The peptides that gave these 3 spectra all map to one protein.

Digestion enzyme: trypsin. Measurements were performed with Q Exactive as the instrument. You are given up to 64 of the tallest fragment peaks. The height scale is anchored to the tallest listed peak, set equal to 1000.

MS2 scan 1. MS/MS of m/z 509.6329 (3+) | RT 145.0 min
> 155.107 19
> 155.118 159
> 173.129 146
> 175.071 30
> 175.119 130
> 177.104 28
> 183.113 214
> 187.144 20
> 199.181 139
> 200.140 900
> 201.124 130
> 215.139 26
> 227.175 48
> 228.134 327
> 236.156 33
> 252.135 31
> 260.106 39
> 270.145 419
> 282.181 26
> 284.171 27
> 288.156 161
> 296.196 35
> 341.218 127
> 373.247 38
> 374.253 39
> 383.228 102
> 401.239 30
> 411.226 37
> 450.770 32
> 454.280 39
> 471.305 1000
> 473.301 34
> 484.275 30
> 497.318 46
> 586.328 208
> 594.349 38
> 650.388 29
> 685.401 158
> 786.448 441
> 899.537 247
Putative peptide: NLISSLLTVDPAKR (99%)
Fragment annotation:
> 155.107 19 (unknown)
> 155.118 159 (unknown)
> 173.129 146 (internal-IS-CO)
> 175.071 30 (internal-SS)
> 175.119 130 (y1)
> 177.104 28 (unknown)
> 183.113 214 (internal-IS-H2O)
> 187.144 20 (internal-LT-CO)
> 199.181 139 (internal-LI-CO)
> 200.140 900 (a2)
> 201.124 130 (internal-IS)
> 215.139 26 (internal-LT)
> 227.175 48 (internal-LI)
> 228.134 327 (b2)
> 236.156 33 (y4^2)
> 252.135 31 (unknown)
> 260.106 39 (unknown)
> 270.145 419 (internal-ISS-H2O)
> 282.181 26 (unknown)
> 284.171 27 (unknown)
> 288.156 161 (internal-ISS)
> 296.196 35 (unknown)
> 341.218 127 (b3)
> 373.247 38 (unknown)
> 374.253 39 (y3)
> 383.228 102 (unknown)
> 401.239 30 (internal-LISS)
> 411.226 37 (b4-NH3)
> 450.770 32 (unknown)
> 454.280 39 (y4-NH3)
> 471.305 1000 (y4)
> 473.301 34 (unknown)
> 484.275 30 (unknown)
> 497.318 46 (unknown)
> 586.328 208 (y5)
> 594.349 38 (unknown)
> 650.388 29 (y12^2)
> 685.401 158 (y6)
> 786.448 441 (y7)
> 899.537 247 (y8)

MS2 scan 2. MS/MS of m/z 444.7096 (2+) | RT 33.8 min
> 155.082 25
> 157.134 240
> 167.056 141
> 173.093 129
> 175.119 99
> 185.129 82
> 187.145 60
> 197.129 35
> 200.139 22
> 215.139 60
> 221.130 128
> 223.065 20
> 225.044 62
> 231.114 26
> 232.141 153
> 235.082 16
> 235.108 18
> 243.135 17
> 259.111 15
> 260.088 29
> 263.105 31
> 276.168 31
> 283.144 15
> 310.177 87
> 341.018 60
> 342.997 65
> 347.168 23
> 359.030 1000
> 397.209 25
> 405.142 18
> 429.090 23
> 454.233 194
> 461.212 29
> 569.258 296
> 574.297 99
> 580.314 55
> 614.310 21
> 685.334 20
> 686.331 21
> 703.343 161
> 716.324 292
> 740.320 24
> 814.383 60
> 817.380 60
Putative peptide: ATFDGSYK (99%)
Fragment annotation:
> 155.082 25 (b2-H2O)
> 157.134 240 (unknown)
> 167.056 141 (unknown)
> 173.093 129 (b2)
> 175.119 99 (unknown)
> 185.129 82 (unknown)
> 187.145 60 (unknown)
> 197.129 35 (unknown)
> 200.139 22 (unknown)
> 215.139 60 (unknown)
> 221.130 128 (unknown)
> 223.065 20 (unknown)
> 225.044 62 (unknown)
> 231.114 26 (unknown)
> 232.141 153 (unknown)
> 235.082 16 (unknown)
> 235.108 18 (unknown)
> 243.135 17 (unknown)
> 259.111 15 (unknown)
> 260.088 29 (internal-DGS)
> 263.105 31 (unknown)
> 276.168 31 (unknown)
> 283.144 15 (unknown)
> 310.177 87 (y2)
> 341.018 60 (unknown)
> 342.997 65 (unknown)
> 347.168 23 (unknown)
> 359.030 1000 (unknown)
> 397.209 25 (y3)
> 405.142 18 (unknown)
> 429.090 23 (unknown)
> 454.233 194 (y4)
> 461.212 29 (unknown)
> 569.258 296 (y5)
> 574.297 99 (unknown)
> 580.314 55 (unknown)
> 614.310 21 (unknown)
> 685.334 20 (unknown)
> 686.331 21 (unknown)
> 703.343 161 (unknown)
> 716.324 292 (y6)
> 740.320 24 (unknown)
> 814.383 60 (unknown)
> 817.380 60 (y7)

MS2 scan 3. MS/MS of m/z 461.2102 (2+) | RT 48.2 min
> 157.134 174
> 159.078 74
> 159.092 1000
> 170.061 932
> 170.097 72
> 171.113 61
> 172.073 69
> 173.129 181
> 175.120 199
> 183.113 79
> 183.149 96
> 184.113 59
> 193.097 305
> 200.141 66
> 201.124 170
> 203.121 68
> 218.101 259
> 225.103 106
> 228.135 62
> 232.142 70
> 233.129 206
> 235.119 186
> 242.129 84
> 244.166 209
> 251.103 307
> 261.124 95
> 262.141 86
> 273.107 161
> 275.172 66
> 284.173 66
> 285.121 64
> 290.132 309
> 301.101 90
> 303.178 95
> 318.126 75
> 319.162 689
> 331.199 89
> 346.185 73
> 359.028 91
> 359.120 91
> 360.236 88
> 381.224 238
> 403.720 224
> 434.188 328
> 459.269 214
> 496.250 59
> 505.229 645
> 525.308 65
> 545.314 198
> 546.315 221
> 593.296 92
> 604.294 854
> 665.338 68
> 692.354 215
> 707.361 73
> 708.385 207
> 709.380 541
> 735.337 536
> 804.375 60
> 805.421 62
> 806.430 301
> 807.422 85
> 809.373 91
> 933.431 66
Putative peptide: WMVADGDK (99%)
Fragment annotation:
> 157.134 174 (unknown)
> 159.078 74 (unknown)
> 159.092 1000 (W immonium)
> 170.061 932 (unknown)
> 170.097 72 (unknown)
> 171.113 61 (unknown)
> 172.073 69 (unknown)
> 173.129 181 (unknown)
> 175.120 199 (unknown)
> 183.113 79 (unknown)
> 183.149 96 (unknown)
> 184.113 59 (unknown)
> 193.097 305 (unknown)
> 200.141 66 (unknown)
> 201.124 170 (unknown)
> 203.121 68 (unknown)
> 218.101 259 (unknown)
> 225.103 106 (unknown)
> 228.135 62 (unknown)
> 232.142 70 (unknown)
> 233.129 206 (unknown)
> 235.119 186 (unknown)
> 242.129 84 (unknown)
> 244.166 209 (unknown)
> 251.103 307 (unknown)
> 261.124 95 (unknown)
> 262.141 86 (y2)
> 273.107 161 (unknown)
> 275.172 66 (unknown)
> 284.173 66 (unknown)
> 285.121 64 (unknown)
> 290.132 309 (a2)
> 301.101 90 (unknown)
> 303.178 95 (unknown)
> 318.126 75 (b2)
> 319.162 689 (y3)
> 331.199 89 (unknown)
> 346.185 73 (unknown)
> 359.028 91 (unknown)
> 359.120 91 (internal-ADGD)
> 360.236 88 (unknown)
> 381.224 238 (unknown)
> 403.720 224 (unknown)
> 434.188 328 (y4)
> 459.269 214 (unknown)
> 496.250 59 (unknown)
> 505.229 645 (y5)
> 525.308 65 (unknown)
> 545.314 198 (unknown)
> 546.315 221 (unknown)
> 593.296 92 (unknown)
> 604.294 854 (y6)
> 665.338 68 (unknown)
> 692.354 215 (unknown)
> 707.361 73 (unknown)
> 708.385 207 (unknown)
> 709.380 541 (unknown)
> 735.337 536 (y7)
> 804.375 60 (unknown)
> 805.421 62 (unknown)
> 806.430 301 (unknown)
> 807.422 85 (unknown)
> 809.373 91 (unknown)
> 933.431 66 (unknown)

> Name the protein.
non-specific serine/threonine protein kinase (MLK1, B8C8L4, Thalassiosira pseudonana).

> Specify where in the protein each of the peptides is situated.
ATFDGSYK (29-36), NLISSLLTVDPAKR (267-280), WMVADGDK (291-298).

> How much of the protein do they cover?
9%, that is 30 of 344 residues.